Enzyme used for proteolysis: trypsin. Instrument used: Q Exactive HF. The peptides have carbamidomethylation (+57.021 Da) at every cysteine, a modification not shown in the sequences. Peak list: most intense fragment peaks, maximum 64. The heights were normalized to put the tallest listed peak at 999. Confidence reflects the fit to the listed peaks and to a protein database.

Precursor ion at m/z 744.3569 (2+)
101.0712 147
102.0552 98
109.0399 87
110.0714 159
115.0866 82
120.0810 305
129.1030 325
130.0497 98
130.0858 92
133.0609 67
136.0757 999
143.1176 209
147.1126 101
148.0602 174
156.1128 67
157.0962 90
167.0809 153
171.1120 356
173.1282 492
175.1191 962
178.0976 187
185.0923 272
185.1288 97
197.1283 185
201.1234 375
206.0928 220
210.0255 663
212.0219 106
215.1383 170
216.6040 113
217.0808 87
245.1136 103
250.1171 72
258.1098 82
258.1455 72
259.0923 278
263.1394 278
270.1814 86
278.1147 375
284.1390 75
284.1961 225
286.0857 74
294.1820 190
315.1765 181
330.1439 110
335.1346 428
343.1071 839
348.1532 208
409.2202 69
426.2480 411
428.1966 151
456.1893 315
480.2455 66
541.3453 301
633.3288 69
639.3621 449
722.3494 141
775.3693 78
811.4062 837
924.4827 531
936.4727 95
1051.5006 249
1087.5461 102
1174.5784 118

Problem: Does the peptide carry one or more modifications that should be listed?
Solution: No, nothing to report.

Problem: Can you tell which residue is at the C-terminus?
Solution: Residue: arginine (R).

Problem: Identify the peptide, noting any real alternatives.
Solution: SEPSYIGDVNPPGR, secure

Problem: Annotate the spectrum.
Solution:
102.0552,imm(E)
136.0757,imm(Y)
175.1191,y1
217.0808,b2
330.1439,int PSY-H2O
348.1532,int PSY
409.2202,y4-NH3
426.2480,y4
639.3621,y6
811.4062,y8
924.4827,y9
1087.5461,y10
1174.5784,y11